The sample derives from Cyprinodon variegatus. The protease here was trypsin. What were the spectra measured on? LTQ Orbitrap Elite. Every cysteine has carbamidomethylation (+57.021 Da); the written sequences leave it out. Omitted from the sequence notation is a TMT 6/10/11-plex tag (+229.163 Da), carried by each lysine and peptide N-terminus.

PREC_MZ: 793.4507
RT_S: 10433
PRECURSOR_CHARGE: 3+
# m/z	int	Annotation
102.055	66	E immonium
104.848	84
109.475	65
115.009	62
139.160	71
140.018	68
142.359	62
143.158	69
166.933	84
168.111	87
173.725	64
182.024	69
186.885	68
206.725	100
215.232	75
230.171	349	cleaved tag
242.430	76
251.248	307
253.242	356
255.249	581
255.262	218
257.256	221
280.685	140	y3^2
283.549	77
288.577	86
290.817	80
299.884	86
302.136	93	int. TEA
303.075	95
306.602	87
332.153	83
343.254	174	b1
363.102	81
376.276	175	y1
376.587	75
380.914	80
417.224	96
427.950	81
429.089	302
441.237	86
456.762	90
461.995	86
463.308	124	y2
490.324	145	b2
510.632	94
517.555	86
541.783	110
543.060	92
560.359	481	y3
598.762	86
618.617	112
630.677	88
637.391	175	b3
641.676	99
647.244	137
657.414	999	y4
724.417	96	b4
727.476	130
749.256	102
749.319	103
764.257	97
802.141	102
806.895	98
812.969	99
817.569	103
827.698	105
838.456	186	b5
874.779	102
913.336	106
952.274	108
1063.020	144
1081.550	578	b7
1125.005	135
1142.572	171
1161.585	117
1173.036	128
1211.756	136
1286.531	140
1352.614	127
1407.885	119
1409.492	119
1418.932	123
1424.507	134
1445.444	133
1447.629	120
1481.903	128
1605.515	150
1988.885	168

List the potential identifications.
LFFSNNEITEAIIPPSK (0.99)

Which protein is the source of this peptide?
Lumican (A0A3Q2CW06), residues 123 to 139.